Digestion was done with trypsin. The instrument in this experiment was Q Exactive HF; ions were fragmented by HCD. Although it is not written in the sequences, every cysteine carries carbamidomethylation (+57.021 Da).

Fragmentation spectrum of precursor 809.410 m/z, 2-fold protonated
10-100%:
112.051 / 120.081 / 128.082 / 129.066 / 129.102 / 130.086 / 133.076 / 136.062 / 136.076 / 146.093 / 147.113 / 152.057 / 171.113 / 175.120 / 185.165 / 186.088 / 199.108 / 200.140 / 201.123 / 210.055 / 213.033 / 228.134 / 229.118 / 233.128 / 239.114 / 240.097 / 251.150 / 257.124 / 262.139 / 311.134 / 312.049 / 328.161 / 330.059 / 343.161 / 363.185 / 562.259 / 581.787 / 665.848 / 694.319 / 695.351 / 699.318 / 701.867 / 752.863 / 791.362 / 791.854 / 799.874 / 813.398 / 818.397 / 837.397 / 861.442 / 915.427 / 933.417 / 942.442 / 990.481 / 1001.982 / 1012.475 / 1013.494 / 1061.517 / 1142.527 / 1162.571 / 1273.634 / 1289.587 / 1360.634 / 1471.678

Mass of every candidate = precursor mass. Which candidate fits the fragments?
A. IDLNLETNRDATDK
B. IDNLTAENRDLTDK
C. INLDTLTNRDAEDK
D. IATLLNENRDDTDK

Option B. Matching the b and y ions to the spectrum gives 9 for A, 12 for B, 8 for C and 5 for D.

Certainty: almost certain, 99%
Peak annotations: y1-H2O+ at 129.102; y1-NH3+ at 130.086; y1+ at 147.113; a2+ at 201.123; b2+ at 229.118; y2+ at 262.139; b3+ at 343.161; y3+ at 363.185; y10++ at 581.787; y12++ at 695.351; y13++ at 752.863; y7+ at 861.442; y8+ at 990.481; y9+ at 1061.517; y10+ at 1162.571